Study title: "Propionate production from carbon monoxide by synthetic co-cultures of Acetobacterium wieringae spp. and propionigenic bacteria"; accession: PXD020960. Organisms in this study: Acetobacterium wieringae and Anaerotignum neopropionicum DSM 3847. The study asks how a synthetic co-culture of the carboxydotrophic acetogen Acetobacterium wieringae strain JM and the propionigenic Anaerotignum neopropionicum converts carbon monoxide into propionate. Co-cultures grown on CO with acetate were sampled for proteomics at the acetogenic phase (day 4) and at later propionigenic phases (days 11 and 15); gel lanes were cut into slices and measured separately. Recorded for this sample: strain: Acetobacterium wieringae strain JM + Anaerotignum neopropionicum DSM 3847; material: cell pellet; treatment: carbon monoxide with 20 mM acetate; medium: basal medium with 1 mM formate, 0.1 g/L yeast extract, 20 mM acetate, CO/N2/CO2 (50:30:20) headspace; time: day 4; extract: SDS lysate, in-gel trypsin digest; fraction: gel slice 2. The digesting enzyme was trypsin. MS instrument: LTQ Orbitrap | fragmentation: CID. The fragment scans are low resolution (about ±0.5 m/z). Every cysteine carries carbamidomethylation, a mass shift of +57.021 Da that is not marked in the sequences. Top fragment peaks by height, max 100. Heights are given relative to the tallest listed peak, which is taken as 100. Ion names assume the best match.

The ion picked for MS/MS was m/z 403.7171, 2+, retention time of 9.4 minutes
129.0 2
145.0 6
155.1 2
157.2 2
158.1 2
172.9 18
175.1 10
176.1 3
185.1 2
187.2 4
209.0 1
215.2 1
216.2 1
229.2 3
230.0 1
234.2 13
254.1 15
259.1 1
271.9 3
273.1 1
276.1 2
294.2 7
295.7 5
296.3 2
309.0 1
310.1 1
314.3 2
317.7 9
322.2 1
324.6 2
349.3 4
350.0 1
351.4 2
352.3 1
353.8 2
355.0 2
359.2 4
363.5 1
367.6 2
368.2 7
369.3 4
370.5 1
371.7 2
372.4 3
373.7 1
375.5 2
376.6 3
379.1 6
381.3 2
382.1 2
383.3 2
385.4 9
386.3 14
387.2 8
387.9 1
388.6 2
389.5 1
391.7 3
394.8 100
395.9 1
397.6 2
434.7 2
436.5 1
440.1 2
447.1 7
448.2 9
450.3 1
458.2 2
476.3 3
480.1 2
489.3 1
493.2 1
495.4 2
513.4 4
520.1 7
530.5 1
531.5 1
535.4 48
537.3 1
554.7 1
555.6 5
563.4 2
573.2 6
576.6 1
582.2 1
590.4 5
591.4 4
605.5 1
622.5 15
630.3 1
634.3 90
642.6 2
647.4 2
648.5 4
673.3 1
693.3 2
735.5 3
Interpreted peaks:
145.0 → a2+
172.9 → b2+
234.2 → y2+
254.1 → b3-H2O+
317.7 → y6++
349.3 → y3+
359.2 → b4+
394.8 → precursor-H2O++
448.2 → y4+
458.2 → b5+
535.4 → y5+
573.2 → b6+
634.3 → y6+
735.5 → y7+
Sequences that fit:
1. ATVSVDSK (prob. 0.99)
Modifications: none | Elemental formula: C33H59N9O14 | Intensity explained: 59% | Backbone bonds with an ion: 6 of 7